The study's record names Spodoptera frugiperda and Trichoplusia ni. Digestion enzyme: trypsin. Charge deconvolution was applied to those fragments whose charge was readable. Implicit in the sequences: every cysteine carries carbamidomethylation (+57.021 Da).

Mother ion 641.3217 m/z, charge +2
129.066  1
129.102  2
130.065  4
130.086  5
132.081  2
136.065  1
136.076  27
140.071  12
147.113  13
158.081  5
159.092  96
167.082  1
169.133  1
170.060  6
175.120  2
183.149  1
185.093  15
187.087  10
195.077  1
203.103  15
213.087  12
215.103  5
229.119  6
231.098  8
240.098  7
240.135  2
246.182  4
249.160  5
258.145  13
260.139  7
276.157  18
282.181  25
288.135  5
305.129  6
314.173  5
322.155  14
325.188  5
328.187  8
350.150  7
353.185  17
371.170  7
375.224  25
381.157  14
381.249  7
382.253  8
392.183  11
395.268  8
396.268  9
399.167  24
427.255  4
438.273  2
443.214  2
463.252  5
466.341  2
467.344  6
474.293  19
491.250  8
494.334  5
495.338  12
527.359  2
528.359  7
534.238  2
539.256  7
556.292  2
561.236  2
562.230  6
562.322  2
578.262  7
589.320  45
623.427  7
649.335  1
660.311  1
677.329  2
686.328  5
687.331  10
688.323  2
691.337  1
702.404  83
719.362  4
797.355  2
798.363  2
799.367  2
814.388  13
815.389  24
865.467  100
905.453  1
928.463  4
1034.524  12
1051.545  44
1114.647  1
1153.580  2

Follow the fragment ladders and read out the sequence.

Precursor neutral mass is 1280.629 Da (m/z 641.3217, charge state 2+).

y ions in order from the C-terminus, measured from water plus a proton (19.018):
y1 147.113: +128.095 = K
y2 276.157: +129.044 = E
y3 375.224: +99.067 = V
y4 474.293: +99.069 = V
y5 589.320: +115.027 = D
y6 702.404: +113.084 = L/I
y7 865.467: +163.063 = Y
y8 1051.545: +186.078 = W
MH+ minus the last y ion: 230.09 = a gap that fits E + T, or M + V (order open)

That gives (230.09 Da)WYLDVVEK; these steps do not settle the rest. Mass does not tell L from I, so L stands for either.

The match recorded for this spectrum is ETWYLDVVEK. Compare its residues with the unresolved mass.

230.09 Da is ET, whose residues add up to 230.090.
The peptide's calculated mass is 1280.629 Da.

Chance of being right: 99%
Assigned peaks: 129.102 [y1-H2O] | 130.086 [y1-NH3] | 136.076 [imm. Y] | 147.113 [y1] | 159.092 [imm. W] | 203.103 [a2] | 213.087 [b2-H2O] | 215.103 [internal DV] | 229.119 [internal LD] | 231.098 [b2] | 258.145 [y2-H2O] | 260.139 [internal TW-CO] | 276.157 [y2] | 288.135 [internal TW] | 314.173 [internal DVV] | 322.155 [internal WY-CO] | 328.187 [internal LDV] | 350.150 [internal WY] | 375.224 [y3] | 392.183 [internal YLD] | 399.167 [b3-H2O] | 427.255 [internal LDVV] | 443.214 [internal DVVE] | 474.293 [y4] | 491.250 [internal YLDV] | 562.230 [b4-H2O] | 578.262 [internal WYLD] | 589.320 [y5] | 702.404 [y6] | 865.467 [y7] | 1034.524 [y8-NH3] | 1051.545 [y8]